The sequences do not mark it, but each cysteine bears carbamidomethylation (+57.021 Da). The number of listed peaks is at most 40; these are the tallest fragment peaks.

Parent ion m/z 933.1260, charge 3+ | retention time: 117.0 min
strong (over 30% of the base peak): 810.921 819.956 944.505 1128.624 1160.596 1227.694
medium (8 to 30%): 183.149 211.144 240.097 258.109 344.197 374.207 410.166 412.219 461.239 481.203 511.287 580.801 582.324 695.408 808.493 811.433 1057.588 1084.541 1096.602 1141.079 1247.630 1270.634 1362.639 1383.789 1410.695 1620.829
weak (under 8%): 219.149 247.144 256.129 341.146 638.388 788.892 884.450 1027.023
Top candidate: EQTSALDTYLVTISDHGLNASTFASR (0.90)
Modifications: none | Formula: C120H189N33O44 | Cleavages seen: 7 of 25 | Protein match: Citrate synthase (citZ, Q1MGC6) | Protein positions: 157-182 | Protein's organism: Rhizobium johnstonii | Order not fixed by the main ion series: E1-Q2, T3-A5, T8-V11, T12-I13, S14-D15, H16-R26
Ion assignments:
* 240.10 = b(2)-H2O
* 258.11 = b(2)
* 341.15 = b(3)-H2O
* 580.80 = y(11)²⁺
* 788.89 = y(15)²⁺
* 1027.02 = y(19)²⁺
* 1084.54 = y(20)²⁺
* 1141.08 = y(21)²⁺
* 1160.60 = y(11)
* 1270.63 = y(24)²⁺
* 1362.64 = y(13)
Likely also present: LLPGTGVVAIPETVELTR (2+, m/z 933.04): b(7) 638.39, b(9) 808.49, y(8) 944.51, y(9) 1057.59, y(10) 1128.62, y(11) 1227.69, y(13) 1383.79

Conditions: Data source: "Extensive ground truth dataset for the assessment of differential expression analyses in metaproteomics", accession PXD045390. Protein cleavage by trypsin. Setup: Orbitrap Exploris 480, HCD.